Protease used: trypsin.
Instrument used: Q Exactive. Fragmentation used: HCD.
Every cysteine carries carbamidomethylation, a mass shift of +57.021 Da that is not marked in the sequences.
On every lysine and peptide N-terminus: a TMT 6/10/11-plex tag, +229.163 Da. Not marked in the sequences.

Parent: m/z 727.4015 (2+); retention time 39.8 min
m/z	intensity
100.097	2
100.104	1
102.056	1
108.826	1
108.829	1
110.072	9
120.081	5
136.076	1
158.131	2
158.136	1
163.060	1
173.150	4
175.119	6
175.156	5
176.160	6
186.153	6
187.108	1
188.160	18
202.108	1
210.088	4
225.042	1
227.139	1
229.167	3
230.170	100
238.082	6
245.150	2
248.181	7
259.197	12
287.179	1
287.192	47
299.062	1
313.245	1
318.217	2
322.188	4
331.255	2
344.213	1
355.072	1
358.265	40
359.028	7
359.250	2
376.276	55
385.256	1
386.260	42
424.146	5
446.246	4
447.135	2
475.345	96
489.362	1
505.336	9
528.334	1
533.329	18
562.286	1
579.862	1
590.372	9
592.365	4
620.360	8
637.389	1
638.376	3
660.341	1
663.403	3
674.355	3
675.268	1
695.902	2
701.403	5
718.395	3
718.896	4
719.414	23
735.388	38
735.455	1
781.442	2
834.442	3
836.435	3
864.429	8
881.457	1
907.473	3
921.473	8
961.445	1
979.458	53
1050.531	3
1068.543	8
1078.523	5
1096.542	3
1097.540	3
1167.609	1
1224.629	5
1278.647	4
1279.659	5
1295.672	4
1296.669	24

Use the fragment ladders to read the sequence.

With m/z 727.4015 and charge 2+, the precursor has a neutral mass of 1452.788 Da.

y series from the C-terminal end, starting value H2O + H+ (19.018):
y1 376.276: +357.258 = K(+229.16)
y2 475.345: +99.069 = V
y3 590.372: +115.027 = D
y4 719.414: +129.042 = E
y5 834.442: +115.028 = D
y6 921.473: +87.031 = S
y7 1068.543: +147.070 = F
y8 1167.609: +99.066 = V
What remains between the final y ion and the whole peptide (MH+)? 286.19 = G with the terminal +229.16

b series, read from the N-terminus, starting from a proton (1.007):
b1 287.192: +286.185 = G with the terminal +229.16
b2 386.260: +99.068 = V
b3 533.329: +147.069 = F
b4 620.360: +87.031 = S
b5 735.388: +115.028 = D
b6 864.429: +129.041 = E
b7 979.458: +115.029 = D
b8 1078.523: +99.065 = V
Final b -> MH+ less water: 357.26 = K(+229.16)

The match is GVFSDEDVK (calculated mass 1452.787 Da).

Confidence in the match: high
Peak labels: 102.056 (E immonium) | 120.081 (F immonium) | 230.170 (cleaved tag) | 259.197 (a1) | 287.192 (b1) | 358.265 (a2) | 359.250 (y1-NH3) | 376.276 (y1) | 386.260 (b2) | 447.135 (internal-SDED) | 475.345 (y2) | 505.336 (a3) | 533.329 (b3) | 590.372 (y3) | 592.365 (a4) | 620.360 (b4) | 701.403 (y4-H2O) | 718.395 (prec-H2O 2+) | 718.896 (prec-H2O 2+ isotope) | 719.414 (y4) | 735.388 (b5) | 834.442 (y5) | 836.435 (a6) | 864.429 (b6) | 921.473 (y6) | 961.445 (b7-H2O) | 979.458 (b7) | 1050.531 (y7-H2O) | 1068.543 (y7) | 1078.523 (b8) | 1167.609 (y8)